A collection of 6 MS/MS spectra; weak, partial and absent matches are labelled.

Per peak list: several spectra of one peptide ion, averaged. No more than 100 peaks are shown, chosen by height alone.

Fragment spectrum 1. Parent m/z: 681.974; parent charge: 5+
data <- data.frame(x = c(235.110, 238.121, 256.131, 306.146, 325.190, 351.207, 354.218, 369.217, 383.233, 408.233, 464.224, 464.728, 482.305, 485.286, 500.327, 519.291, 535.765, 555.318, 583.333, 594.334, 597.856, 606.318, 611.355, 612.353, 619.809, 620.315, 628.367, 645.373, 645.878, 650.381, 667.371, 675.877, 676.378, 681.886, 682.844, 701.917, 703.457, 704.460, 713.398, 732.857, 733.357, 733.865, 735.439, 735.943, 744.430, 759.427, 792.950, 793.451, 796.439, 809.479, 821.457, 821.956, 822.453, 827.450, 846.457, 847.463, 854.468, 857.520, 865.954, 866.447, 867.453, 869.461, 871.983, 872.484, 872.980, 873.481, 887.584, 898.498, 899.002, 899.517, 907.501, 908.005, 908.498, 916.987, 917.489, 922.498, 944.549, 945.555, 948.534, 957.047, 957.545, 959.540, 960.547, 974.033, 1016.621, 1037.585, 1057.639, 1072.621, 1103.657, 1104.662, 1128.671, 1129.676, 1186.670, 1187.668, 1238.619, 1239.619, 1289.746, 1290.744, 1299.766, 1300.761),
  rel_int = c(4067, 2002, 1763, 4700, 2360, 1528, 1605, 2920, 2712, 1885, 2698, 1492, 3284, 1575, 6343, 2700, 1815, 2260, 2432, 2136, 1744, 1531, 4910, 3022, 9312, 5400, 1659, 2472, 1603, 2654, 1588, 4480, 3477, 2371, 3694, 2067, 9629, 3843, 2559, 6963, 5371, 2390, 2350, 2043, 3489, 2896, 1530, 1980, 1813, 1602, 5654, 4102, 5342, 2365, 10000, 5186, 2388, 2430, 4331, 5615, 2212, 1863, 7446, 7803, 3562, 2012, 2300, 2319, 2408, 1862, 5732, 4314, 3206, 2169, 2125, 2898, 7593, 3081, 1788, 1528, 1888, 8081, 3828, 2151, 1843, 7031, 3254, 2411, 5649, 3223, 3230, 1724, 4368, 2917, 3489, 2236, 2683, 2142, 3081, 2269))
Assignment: AAPGTILEAN(deam)KQGIQVATGDGILNLLSMQPAGKK
Match confidence: 0.90
Modified residues: deamidation on N10 | Calculated monoisotopic mass: 3404.8337 Da | Share of listed intensity explained: 43%
Annotation:
238.12 int PGT-H2O
256.13 int PGT
354.22 int PAGK
369.22 int PGTI
482.31 int PGTIL
500.33 y5+
611.36 y6-NH3+
612.35 y6-NH3+ isotope
628.37 y6+
650.38 y12++
735.44 y14++
735.94 y14++ isotope
759.43 y7+
792.95 y15++
793.45 y15++ isotope
821.46 y16++
821.96 y16++ isotope
822.45 y16++ 2nd isotope
846.46 y8+
847.46 y8+ isotope
871.98 y17++
872.48 y17++ isotope
872.98 y17++ 2nd isotope
873.48 y17++ 3rd isotope
898.50 y18-H2O++
899.00 y18-H2O++ isotope
899.52 y18-H2O++ 2nd isotope
907.50 y18++
908.01 y18++ isotope
908.50 y18++ 2nd isotope
948.53 y19-NH3++
957.05 y19++
957.55 y19++ isotope
959.54 y9+
960.55 y9+ isotope
1072.62 y10+
1186.67 y11+
1187.67 y11+ isotope
1299.77 y12+
1300.76 y12+ isotope

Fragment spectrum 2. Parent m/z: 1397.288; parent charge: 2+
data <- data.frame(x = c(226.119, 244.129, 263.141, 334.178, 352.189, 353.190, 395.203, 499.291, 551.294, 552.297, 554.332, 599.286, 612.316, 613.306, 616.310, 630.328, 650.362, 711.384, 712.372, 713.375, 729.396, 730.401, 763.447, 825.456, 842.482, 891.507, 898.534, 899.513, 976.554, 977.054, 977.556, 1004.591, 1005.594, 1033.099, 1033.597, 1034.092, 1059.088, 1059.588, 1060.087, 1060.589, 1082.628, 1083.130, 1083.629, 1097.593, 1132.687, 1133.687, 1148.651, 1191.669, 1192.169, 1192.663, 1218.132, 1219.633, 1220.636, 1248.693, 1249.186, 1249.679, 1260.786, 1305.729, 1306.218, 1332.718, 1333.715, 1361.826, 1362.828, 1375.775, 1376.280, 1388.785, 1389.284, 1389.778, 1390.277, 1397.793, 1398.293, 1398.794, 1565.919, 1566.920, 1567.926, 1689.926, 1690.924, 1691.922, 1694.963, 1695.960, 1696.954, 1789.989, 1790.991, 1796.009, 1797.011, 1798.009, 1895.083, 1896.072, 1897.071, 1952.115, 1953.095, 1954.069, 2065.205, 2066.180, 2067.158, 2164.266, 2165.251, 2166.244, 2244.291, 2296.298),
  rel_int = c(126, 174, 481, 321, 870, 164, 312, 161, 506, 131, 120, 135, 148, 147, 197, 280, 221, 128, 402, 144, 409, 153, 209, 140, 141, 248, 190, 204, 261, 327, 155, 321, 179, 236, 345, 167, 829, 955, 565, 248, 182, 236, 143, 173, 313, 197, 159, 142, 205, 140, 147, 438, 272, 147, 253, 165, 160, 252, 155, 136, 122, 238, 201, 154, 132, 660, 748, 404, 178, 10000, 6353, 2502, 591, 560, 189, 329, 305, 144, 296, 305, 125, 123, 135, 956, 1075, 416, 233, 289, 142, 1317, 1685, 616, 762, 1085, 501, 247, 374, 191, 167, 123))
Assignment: ALLNSMVIGVTEGFTKKLQLVGVGYR
Match confidence: 0.99
Modified residues: none | Calculated monoisotopic mass: 2792.5623 Da | Share of listed intensity explained: 46%
Annotation:
395.20 y3+
499.29 b5+
551.29 y5+
552.30 y5+ isotope
612.32 b6-H2O+
613.31 b6-NH3+
630.33 b6+
650.36 y6+
711.38 b7-H2O+
712.37 b7-NH3+
713.38 b7-NH3+ isotope
729.40 b7+
730.40 b7+ isotope
763.45 y7+
825.46 b8-NH3+
842.48 b8+
891.51 y8+
899.51 b9+
976.55 y18++
977.05 y18++ isotope
977.56 y18++ 2nd isotope
1004.59 y9+
1005.59 y9+ isotope
1033.10 y19++
1033.60 y19++ isotope
1034.09 y19++ 2nd isotope
1082.63 y20++
1083.13 y20++ isotope
1083.63 y20++ 2nd isotope
1132.69 y10+
1133.69 y10+ isotope
1191.67 y22++
1192.17 y22++ isotope
1192.66 y22++ 2nd isotope
1248.69 y23++
1249.19 y23++ isotope
1249.68 y23++ 2nd isotope
1260.79 y11+
1361.83 y12+
1362.83 y12+ isotope
1388.79 precursor-NH3++
1389.28 precursor-NH3++ isotope
1389.78 precursor-NH3++ 2nd isotope
1390.28 precursor-NH3++ 3rd isotope
1565.92 y14+
1566.92 y14+ isotope
1567.93 y14+ 2nd isotope
1694.96 y15+
1695.96 y15+ isotope
1696.95 y15+ 2nd isotope
1789.99 b17+
1790.99 b17+ isotope
1796.01 y16+
1797.01 y16+ isotope
1798.01 y16+ 2nd isotope
1895.08 y17+
1896.07 y17+ isotope
1897.07 y17+ 2nd isotope
1952.12 y18+
1953.10 y18+ isotope
1954.07 y18+ 2nd isotope
2065.21 y19+
2066.18 y19+ isotope
2067.16 y19+ 2nd isotope
2164.27 y20+
2165.25 y20+ isotope
2166.24 y20+ 2nd isotope

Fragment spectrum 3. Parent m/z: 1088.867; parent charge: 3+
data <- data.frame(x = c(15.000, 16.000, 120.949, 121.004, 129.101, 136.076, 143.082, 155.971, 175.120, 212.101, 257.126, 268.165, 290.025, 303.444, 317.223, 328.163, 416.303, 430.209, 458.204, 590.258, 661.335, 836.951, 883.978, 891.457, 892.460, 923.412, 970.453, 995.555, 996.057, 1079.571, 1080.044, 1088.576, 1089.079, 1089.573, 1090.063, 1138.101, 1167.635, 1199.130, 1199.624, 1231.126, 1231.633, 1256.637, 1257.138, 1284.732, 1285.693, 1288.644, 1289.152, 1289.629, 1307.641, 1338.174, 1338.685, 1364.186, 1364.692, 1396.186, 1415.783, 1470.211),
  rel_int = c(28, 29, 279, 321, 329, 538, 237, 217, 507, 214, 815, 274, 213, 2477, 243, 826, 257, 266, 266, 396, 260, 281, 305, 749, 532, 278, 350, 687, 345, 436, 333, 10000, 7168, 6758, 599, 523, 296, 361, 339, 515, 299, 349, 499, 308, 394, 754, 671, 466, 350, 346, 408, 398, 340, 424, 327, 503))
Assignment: AANAFDVDGETAAM(ox)LVSVAM(ox)NDDQPIAVLKR
Match confidence: 0.90
Modified residues: oxidation on M14 and oxidation on M20 | Calculated monoisotopic mass: 3263.5802 Da | Share of listed intensity explained: 19%
Annotation:
143.08 b2+
175.12 y1+
257.13 b3+
328.16 b4+
416.30 y3+
458.20 b5-NH3+
590.26 b6+
836.95 y15++
1138.10 y21++
1199.13 y23-CH4SO++
1199.62 y23-CH4SO++ isotope
1231.13 y23++
1231.63 y23++ isotope
1256.64 y24-CH4SO++
1257.14 y24-CH4SO++ isotope
1288.64 y24++
1289.15 y24++ isotope
1338.17 y25++
1338.69 y25++ isotope

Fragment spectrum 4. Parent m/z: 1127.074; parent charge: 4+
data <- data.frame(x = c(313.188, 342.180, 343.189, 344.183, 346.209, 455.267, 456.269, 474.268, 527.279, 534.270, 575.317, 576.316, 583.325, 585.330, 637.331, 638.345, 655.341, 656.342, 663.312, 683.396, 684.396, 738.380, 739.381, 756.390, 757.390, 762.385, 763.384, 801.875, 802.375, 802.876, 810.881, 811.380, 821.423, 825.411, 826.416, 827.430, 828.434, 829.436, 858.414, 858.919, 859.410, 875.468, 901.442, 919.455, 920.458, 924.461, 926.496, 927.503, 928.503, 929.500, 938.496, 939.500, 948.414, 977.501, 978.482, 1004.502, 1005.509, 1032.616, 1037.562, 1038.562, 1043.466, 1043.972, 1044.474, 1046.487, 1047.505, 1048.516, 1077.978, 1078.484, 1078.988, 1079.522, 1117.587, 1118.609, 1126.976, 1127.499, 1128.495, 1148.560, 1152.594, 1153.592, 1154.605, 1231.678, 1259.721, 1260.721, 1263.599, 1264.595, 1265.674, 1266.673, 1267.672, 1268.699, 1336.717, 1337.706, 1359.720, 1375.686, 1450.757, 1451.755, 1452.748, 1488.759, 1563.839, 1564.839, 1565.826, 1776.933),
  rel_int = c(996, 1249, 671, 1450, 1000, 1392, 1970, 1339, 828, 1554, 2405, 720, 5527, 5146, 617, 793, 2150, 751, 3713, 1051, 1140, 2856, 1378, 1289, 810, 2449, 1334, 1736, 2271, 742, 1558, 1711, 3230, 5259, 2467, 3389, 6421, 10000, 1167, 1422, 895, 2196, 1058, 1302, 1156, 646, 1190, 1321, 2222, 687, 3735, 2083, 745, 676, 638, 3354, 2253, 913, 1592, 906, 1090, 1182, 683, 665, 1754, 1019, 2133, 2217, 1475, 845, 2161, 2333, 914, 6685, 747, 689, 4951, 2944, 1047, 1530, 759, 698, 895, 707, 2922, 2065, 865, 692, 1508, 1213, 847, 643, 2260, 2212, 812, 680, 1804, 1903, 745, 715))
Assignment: AAGIQDVTYQTDQQTLILN(deam)TATAYFNVLNAIDVLSYTQAQK
Match confidence: 0.80
Runners-up: AAGIQDVTYQTDQQTLILNTATAYFN(deam)VLNAIDVLSYTQAQK - 0.20
The doubt is over which residue is modified.
Annotation (first sequence):
313.19 b4+
346.21 y3+
474.27 y4+
575.32 y5+
576.32 y5+ isotope
637.33 b7-H2O+
655.34 b7+
656.34 b7+ isotope
738.38 y6+
739.38 y6+ isotope
756.39 b8+
757.39 b8+ isotope
825.41 y7+
826.42 y7+ isotope
901.44 b9-H2O+
919.46 b9+
920.46 b9+ isotope
938.50 y8+
939.50 y8+ isotope
1037.56 y9+
1038.56 y9+ isotope
1047.51 b10+
1048.52 b10+ isotope
1148.56 b11+
1152.59 y10+
1153.59 y10+ isotope
1154.61 y10+ 2nd isotope
1263.60 b12+
1264.60 b12+ isotope
1265.67 y11+
1266.67 y11+ isotope
1267.67 y11+ 2nd isotope
1336.72 y12+
1337.71 y12+ isotope
1450.76 y13+
1451.76 y13+ isotope
1452.75 y13+ 2nd isotope
1563.84 y14+
1564.84 y14+ isotope
1565.83 y14+ 2nd isotope

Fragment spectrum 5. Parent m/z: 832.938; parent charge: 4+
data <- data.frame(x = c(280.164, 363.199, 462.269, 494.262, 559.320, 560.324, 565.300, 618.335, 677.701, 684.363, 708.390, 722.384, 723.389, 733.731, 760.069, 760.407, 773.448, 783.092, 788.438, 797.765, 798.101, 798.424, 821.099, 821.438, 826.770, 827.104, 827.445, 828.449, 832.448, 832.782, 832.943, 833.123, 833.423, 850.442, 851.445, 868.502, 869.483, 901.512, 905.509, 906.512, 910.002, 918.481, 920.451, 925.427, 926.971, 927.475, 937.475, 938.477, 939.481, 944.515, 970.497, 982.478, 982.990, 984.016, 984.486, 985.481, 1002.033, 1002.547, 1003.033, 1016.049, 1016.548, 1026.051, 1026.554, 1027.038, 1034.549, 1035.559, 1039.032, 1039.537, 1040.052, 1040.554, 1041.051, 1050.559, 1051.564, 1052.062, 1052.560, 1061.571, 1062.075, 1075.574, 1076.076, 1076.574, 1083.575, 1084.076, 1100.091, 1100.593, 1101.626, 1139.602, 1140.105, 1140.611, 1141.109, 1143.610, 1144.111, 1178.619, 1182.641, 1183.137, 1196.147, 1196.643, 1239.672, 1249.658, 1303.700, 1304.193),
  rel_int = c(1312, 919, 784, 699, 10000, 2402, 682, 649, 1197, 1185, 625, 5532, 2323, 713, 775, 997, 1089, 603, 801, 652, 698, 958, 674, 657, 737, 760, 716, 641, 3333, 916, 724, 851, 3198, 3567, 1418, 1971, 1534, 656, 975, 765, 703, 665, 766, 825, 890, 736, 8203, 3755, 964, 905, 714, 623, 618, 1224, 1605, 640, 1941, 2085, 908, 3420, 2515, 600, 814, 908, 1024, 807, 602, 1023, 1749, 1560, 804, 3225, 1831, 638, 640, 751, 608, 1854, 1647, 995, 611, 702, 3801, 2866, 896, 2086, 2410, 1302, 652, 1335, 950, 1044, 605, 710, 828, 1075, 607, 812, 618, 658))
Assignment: AGEGEAVRVDLN(deam)RPMKEILAQLSQYPVSTR
Match confidence: 0.75
Runners-up: AGEGEAVRVDLNRPMKEILAQ(deam)LSQYPVSTR - 0.15
The doubt is over which residue is modified.
Annotation (first sequence):
280.16 y5++
363.20 y3+
462.27 y4+
559.32 y5+
560.32 y5+ isotope
722.38 y6+
723.39 y6+ isotope
832.94 precursor++++
850.44 y7+
851.45 y7+ isotope
920.45 y8-NH3+
937.48 y8+
938.48 y8+ isotope
939.48 y8+ 2nd isotope
984.02 b18++
984.49 b10+
985.48 b10+ isotope
1050.56 y9+
1051.56 y9+ isotope
1052.56 y9+ 2nd isotope
1178.62 y10+
1249.66 y11+

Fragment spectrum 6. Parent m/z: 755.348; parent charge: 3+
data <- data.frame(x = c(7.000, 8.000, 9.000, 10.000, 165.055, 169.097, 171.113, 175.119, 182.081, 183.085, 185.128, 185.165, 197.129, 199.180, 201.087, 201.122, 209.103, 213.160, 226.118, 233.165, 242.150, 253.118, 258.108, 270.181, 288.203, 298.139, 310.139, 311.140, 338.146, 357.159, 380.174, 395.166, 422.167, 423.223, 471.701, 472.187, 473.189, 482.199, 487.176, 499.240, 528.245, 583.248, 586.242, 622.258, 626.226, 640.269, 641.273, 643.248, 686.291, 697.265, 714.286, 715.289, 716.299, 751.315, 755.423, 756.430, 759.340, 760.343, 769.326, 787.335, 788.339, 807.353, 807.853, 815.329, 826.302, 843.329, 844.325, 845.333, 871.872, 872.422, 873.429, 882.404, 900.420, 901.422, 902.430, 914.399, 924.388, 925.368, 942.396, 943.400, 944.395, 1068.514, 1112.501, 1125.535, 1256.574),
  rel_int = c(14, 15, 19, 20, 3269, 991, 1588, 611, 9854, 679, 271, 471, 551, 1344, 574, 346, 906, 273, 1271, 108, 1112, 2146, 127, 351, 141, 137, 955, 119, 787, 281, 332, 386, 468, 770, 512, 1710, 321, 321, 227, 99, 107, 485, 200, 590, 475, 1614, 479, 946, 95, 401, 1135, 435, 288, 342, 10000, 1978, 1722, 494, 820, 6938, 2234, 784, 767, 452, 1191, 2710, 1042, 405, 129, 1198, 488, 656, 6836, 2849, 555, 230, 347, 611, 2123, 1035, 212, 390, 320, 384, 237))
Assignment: AHEGSTGFIPAGMDGNAEVIGAY
Match confidence: 0.99
Modified residues: none | Calculated monoisotopic mass: 2263.0215 Da | Share of listed intensity explained: 61%
Annotation:
169.10 int PA
171.11 int IG
182.08 y1+
183.09 y1+ isotope
185.17 int VI-CO
201.09 int AE
209.10 b2+
213.16 int VI
226.12 int PAG
242.15 int IGA
253.12 y2+
270.18 int VIG
310.14 y3+
311.14 y3+ isotope
338.15 b3+
357.16 int PAGM
395.17 b4+
423.22 y4+
472.19 int PAGMD
473.19 int PAGMD isotope
482.20 b5+
499.24 b10++
583.25 b6+
622.26 b7-H2O+
640.27 b7+
641.27 b7+ isotope
759.34 a8+
760.34 a8+ isotope
769.33 b8-H2O+
787.34 b8+
788.34 b8+ isotope
807.35 b17++
807.85 b17++ isotope
871.87 b18++
872.42 a9+
873.43 a9+ isotope
882.40 b9-H2O+
900.42 b9+
901.42 b9+ isotope
902.43 b9+ 2nd isotope
1068.51 b11+
1125.54 b12+
1256.57 b13+

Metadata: The sample under study is from Escherichia coli. Ions fragmented via HCD.